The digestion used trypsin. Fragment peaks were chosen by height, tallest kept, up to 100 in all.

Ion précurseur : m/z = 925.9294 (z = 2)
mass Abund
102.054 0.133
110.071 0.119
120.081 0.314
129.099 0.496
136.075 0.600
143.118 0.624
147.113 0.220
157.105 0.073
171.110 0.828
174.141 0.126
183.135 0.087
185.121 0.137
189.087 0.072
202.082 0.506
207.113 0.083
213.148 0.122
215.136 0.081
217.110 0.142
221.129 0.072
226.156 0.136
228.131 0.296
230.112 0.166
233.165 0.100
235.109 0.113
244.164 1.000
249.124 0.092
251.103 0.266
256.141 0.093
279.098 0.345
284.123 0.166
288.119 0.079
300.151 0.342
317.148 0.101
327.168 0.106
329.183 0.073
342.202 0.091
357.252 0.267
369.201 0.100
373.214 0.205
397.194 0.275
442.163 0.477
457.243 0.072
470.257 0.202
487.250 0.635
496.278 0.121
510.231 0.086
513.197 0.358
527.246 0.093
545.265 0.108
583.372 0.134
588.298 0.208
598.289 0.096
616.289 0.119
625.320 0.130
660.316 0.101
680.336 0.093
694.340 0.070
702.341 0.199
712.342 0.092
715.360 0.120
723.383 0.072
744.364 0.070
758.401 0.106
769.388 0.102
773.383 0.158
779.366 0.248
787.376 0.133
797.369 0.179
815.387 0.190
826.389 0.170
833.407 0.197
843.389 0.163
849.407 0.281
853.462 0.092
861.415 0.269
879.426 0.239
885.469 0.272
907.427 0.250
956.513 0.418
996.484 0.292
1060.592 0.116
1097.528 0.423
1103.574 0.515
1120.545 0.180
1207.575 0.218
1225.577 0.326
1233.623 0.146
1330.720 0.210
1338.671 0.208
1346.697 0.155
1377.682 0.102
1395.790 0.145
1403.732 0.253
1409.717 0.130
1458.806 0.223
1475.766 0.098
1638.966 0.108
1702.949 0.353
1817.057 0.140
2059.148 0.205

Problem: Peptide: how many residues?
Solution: It has 15 residues.

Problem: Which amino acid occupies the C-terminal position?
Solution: Lysine, symbol K.

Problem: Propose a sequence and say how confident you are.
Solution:
- DYYALQTFFNTPNEK, 99%

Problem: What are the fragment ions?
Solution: immonium E = 102.054 | immonium F = 120.081 | immonium Y = 136.075 | y(1) = 147.113 | a(2) = 251.103 | b(2) = 279.098 | b(3) = 442.163 | y(4) = 487.250 | TFFN internal = 510.231 | b(4) = 513.197 | y(5) = 588.298 | y(6) = 702.341 | y(7) = 849.407 | y(8) = 996.484 | y(9) = 1097.528 | y(10)-H2O = 1207.575 | y(10) = 1225.577 | y(11) = 1338.671 | y(12) = 1409.717
Another precursor seems to contribute: VAESTQVLELPFKGDDITM[+15.9949]VLILPK, 3+, precursor 924.84. Ions: y(2) = 244.164 | y(3) = 357.252 | b(6) = 616.289 | b(7) = 715.360 | y(12) = 1330.720 | y(15) = 1702.949